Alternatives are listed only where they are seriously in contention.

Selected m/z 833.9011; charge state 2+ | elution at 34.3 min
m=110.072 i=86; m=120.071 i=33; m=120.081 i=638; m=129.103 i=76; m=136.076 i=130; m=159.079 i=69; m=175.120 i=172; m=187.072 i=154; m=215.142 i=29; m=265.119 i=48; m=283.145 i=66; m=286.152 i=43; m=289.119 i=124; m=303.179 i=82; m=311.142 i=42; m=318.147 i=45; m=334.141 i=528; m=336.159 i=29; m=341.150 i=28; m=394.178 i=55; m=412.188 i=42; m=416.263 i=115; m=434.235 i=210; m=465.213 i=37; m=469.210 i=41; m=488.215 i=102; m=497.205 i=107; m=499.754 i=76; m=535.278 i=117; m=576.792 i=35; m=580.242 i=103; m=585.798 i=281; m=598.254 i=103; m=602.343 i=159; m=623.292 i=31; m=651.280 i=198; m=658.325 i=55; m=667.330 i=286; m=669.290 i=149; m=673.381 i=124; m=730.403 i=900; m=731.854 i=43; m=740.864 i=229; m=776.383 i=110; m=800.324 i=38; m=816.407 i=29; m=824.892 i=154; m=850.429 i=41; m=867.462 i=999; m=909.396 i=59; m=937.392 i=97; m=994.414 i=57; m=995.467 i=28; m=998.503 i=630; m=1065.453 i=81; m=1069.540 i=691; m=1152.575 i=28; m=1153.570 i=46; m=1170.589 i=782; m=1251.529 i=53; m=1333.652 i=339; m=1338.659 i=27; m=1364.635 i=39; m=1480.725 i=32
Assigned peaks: 110.072 imm H; 120.081 imm F; 136.076 imm Y; 159.079 a2; 175.120 y1; 187.072 b2; 265.119 internal YT; 283.145 internal FY-CO; 286.152 y2-NH3; 303.179 y2; 311.142 internal FY; 318.147 internal YTA-H2O; 334.141 b3; 336.159 internal YTA; 394.178 internal FYT-H2O; 412.188 internal FYT; 416.263 y3; 434.235 y7^2; 469.210 a4; 497.205 b4; 499.754 y8^2; 535.278 y9^2; 576.792 y10-H2O^2; 580.242 b5-H2O; 585.798 y10^2; 598.254 b5; 602.343 y4; 651.280 b6-H2O; 658.325 y11-H2O^2; 667.330 y11^2; 669.290 b6; 673.381 y5; 730.403 y6; 731.854 y12-H2O^2; 740.864 y12^2; 776.383 y13^2; 824.892 precursor-H2O^2; 850.429 y7-NH3; 867.462 y7; 909.396 a8; 937.392 b8; 994.414 b9; 998.503 y8; 1065.453 b10; 1069.540 y9; 1152.575 y10-H2O; 1153.570 y10-NH3; 1170.589 y10; 1251.529 b11; 1333.652 y11; 1480.725 y12
Possible peptides:
* DAFYTAMHGAWLQR	99%
Mods: none | Theoretical neutral mass: 1665.7722 Da | Cleavages seen: 13 of 13 | Organism: Nitratidesulfovibrio vulgaris

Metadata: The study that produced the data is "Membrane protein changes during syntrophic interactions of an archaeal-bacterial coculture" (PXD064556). Species in the dataset: Nitratidesulfovibrio vulgaris str. Hildenborough and Methanococcus maripaludis S2. Experimental condition: material: whole cells; medium: CCMA medium, anaerobic, 37 °C; time: stationary phase. Digestion was done with trypsin. These are HCD spectra acquired on Orbitrap Exploris 480.